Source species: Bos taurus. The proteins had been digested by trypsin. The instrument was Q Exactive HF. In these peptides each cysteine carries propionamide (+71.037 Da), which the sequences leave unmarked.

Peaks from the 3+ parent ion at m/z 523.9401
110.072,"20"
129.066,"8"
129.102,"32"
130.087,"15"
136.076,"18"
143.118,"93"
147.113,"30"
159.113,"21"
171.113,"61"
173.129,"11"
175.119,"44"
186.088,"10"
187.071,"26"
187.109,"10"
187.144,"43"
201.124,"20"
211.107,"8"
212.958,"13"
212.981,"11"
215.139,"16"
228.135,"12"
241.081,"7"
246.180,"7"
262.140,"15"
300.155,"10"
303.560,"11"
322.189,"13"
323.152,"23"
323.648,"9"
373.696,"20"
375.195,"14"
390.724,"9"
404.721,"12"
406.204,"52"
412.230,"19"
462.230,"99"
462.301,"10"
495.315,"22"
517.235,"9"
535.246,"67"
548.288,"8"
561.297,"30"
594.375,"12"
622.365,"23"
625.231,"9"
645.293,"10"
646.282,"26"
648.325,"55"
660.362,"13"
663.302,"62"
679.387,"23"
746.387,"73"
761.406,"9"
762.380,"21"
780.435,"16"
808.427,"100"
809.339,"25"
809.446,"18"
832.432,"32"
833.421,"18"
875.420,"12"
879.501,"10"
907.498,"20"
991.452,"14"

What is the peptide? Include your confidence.
RPTGPLGEVQEGSSR
Confidence in the match: probable

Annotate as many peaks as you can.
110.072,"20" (none)
129.066,"8" (none)
129.102,"32" (none)
130.087,"15" (none)
136.076,"18" (none)
143.118,"93" (none)
147.113,"30" (none)
159.113,"21" (none)
171.113,"61" (none)
173.129,"11" (none)
175.119,"44" (y1)
186.088,"10" (none)
187.071,"26" (none)
187.109,"10" (none)
187.144,"43" (none)
201.124,"20" (none)
211.107,"8" (none)
212.958,"13" (none)
212.981,"11" (none)
215.139,"16" (none)
228.135,"12" (none)
241.081,"7" (none)
246.180,"7" (none)
262.140,"15" (none)
300.155,"10" (int. LGE)
303.560,"11" (none)
322.189,"13" (none)
323.152,"23" (y6-H2O 2+)
323.648,"9" (none)
373.696,"20" (none)
375.195,"14" (none)
390.724,"9" (none)
404.721,"12" (b8 2+)
406.204,"52" (y4)
412.230,"19" (b4)
462.230,"99" (none)
462.301,"10" (none)
495.315,"22" (none)
517.235,"9" (y5-H2O)
535.246,"67" (y5)
548.288,"8" (none)
561.297,"30" (none)
594.375,"12" (a6)
622.365,"23" (b6)
625.231,"9" (none)
645.293,"10" (y6-H2O)
646.282,"26" (y6-NH3)
648.325,"55" (none)
660.362,"13" (none)
663.302,"62" (y6)
679.387,"23" (b7)
746.387,"73" (none)
761.406,"9" (none)
762.380,"21" (y7)
780.435,"16" (a8)
808.427,"100" (b8)
809.339,"25" (none)
809.446,"18" (none)
832.432,"32" (none)
833.421,"18" (none)
875.420,"12" (none)
879.501,"10" (a9)
907.498,"20" (b9)
991.452,"14" (none)